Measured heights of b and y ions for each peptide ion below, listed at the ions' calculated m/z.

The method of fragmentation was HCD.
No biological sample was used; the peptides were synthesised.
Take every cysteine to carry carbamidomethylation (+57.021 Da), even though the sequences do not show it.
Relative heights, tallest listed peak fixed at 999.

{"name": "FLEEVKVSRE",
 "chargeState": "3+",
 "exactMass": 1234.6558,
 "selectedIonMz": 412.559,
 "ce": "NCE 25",
 "mz_array": [261.160, 309.682, 359.216, 390.202, 391.194, 423.738, 488.259, 490.262, 544.801, 618.357, 717.425, 846.468],
 "intensity_array": [90, 50, 100, 20, 80, 90, 999, 150, 889, 110, 50, 40],
 "annotation": ["b2+", "y5++", "y6++", "b3+", "y3+", "y7++", "y8++", "y4+", "y9++", "y5+", "y6+", "y7+"]}

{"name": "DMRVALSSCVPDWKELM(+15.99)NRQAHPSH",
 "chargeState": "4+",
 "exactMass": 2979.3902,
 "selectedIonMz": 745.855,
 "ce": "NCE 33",
 "mz_array": [156.077, 243.109, 287.144, 340.162, 343.686, 387.202, 403.176, 430.718, 477.220, 502.244, 510.734, 548.258, 550.604, 573.281, 588.946, 603.793, 621.297, 654.320, 668.315, 686.365, 732.362, 773.397, 825.402, 860.081, 860.429, 881.086, 882.915, 913.437, 931.442, 946.460, 980.976, 1020.460, 1119.529, 1331.608],
 "intensity_array": [999, 140, 10, 619, 40, 140, 30, 30, 40, 30, 10, 10, 40, 120, 20, 20, 190, 20, 60, 180, 50, 100, 90, 20, 160, 30, 30, 10, 250, 20, 20, 190, 90, 20],
 "annotation": ["y1+", "y2+", "b5++", "y3+", "b6++", "b7++", "b3+", "b8++", "y4+", "b4+", "b9++", "y5+", "y13+++", "b5+", "y14+++", "y10++", "y15+++", "y16+++", "y11++", "b6+", "y12++", "b7+", "y13++", "y22+++", "b8+", "b22+++", "y14++", "b23+++", "y15++", "y8+", "y16++", "b9+", "b10+", "b12+"]}

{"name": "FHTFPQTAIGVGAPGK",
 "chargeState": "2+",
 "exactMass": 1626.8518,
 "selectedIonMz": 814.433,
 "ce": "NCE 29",
 "mz_array": [147.113, 204.134, 285.135, 301.187, 372.224, 386.182, 429.246, 528.314, 533.251, 548.311, 585.336, 698.420, 712.870, 740.899, 769.457, 870.504, 930.447, 1043.531, 1095.616, 1199.621, 1242.684, 1256.642, 1327.679, 1343.732, 1424.732],
 "intensity_array": [70, 60, 999, 699, 60, 480, 180, 50, 120, 70, 200, 30, 30, 130, 50, 70, 60, 90, 719, 60, 230, 20, 160, 350, 100],
 "annotation": ["y1+", "y2+", "b2+", "y3+", "y4+", "b3+", "y5+", "y6+", "b4+", "y12++", "y7+", "y8+", "b14++", "y15++", "y9+", "y10+", "b8+", "b9+", "y12+", "b11+", "y13+", "b12+", "b13+", "y14+", "b14+"]}

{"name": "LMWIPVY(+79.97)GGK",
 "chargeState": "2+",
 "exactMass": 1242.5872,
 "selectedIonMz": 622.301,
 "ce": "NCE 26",
 "mz_array": [147.113, 245.132, 350.657, 431.211, 500.239, 504.185, 544.295, 603.254, 700.307, 813.391, 999.470],
 "intensity_array": [20, 110, 60, 400, 40, 30, 60, 10, 999, 210, 220],
 "annotation": ["y1+", "b2+", "y6++", "b3+", "y8++", "y4+", "b4+", "y5+", "y6+", "y7+", "y8+"]}

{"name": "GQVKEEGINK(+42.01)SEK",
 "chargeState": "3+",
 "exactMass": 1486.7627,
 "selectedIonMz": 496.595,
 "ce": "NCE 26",
 "mz_array": [147.113, 186.087, 267.150, 276.155, 285.156, 324.172, 363.187, 364.682, 380.714, 409.224, 533.293, 542.293, 563.299, 602.314, 647.336, 651.849, 671.336, 728.357, 760.420, 817.441, 841.441, 946.484, 955.484, 1075.527],
 "intensity_array": [90, 290, 20, 30, 100, 150, 160, 20, 50, 20, 220, 30, 40, 260, 999, 779, 70, 579, 50, 70, 70, 40, 20, 80],
 "annotation": ["y1+", "b2+", "y4++", "y2+", "b3+", "y5++", "y3+", "b7++", "y6++", "y7++", "y4+", "b5+", "b10++", "y10++", "y5+", "y11++", "b6+", "b7+", "y6+", "y7+", "b8+", "y8+", "b9+", "y9+"]}

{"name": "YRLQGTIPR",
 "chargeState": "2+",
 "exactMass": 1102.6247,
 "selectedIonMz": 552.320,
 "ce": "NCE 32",
 "mz_array": [175.119, 272.172, 320.172, 385.256, 433.256, 470.788, 486.303, 543.325, 561.314, 671.383, 719.383, 784.468, 832.468, 929.520, 940.569],
 "intensity_array": [819, 500, 370, 889, 120, 110, 470, 999, 60, 400, 240, 999, 719, 160, 380],
 "annotation": ["y1+", "y2+", "b2+", "y3+", "b3+", "y8++", "y4+", "y5+", "b4+", "y6+", "b6+", "y7+", "b7+", "b8+", "y8+"]}